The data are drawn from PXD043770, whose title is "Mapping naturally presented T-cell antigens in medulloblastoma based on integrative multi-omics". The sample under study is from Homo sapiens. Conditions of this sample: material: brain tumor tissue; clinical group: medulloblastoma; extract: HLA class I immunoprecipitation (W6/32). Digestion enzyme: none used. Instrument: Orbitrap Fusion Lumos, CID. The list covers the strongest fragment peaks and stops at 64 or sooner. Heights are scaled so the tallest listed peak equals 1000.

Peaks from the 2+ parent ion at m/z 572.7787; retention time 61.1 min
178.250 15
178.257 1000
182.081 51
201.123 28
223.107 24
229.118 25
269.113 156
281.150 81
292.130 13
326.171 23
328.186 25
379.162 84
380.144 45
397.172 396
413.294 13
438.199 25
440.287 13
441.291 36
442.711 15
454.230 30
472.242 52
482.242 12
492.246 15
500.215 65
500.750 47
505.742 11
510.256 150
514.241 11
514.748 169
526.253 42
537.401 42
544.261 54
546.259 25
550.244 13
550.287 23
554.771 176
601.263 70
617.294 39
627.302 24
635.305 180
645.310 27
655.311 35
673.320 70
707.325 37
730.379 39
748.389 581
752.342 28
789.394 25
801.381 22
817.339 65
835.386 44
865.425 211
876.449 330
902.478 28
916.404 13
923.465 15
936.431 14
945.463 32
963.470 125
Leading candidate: EITQYIQSY - 0.99
PTMs: none
Theoretical neutral mass: 1143.5448 Da
From protein: Baculoviral IAP repeat-containing protein 1 (NAIP, Q13075)
Position in protein: 235-243
Measured neutral mass: 1143.543 Da
Order not shown by the fragments: E1-T3
Ion assignments:
178.250 15 unknown
178.257 1000 unknown
182.081 51 y1
201.123 28 unknown
223.107 24 unknown
229.118 25 unknown
269.113 156 y2
281.150 81 unknown
292.130 13 int. QY
326.171 23 b3-H2O
328.186 25 unknown
379.162 84 y3-H2O
380.144 45 y3-NH3
397.172 396 y3
413.294 13 unknown
438.199 25 unknown
440.287 13 unknown
441.291 36 unknown
442.711 15 unknown
454.230 30 b4-H2O
472.242 52 b4
482.242 12 unknown
492.246 15 y4-H2O
500.215 65 unknown
500.750 47 unknown
505.742 11 unknown
510.256 150 y4
514.241 11 unknown
514.748 169 unknown
526.253 42 unknown
537.401 42 unknown
544.261 54 unknown
546.259 25 unknown
550.244 13 unknown
550.287 23 unknown
554.771 176 unknown
601.263 70 unknown
617.294 39 b5-H2O
627.302 24 unknown
635.305 180 b5
645.310 27 unknown
655.311 35 y5-H2O
673.320 70 y5
707.325 37 unknown
730.379 39 b6-H2O
748.389 581 b6
752.342 28 unknown
789.394 25 unknown
801.381 22 y6
817.339 65 unknown
835.386 44 unknown
865.425 211 unknown
876.449 330 b7
902.478 28 unknown
916.404 13 unknown
923.465 15 unknown
936.431 14 unknown
945.463 32 b8-H2O
963.470 125 unknown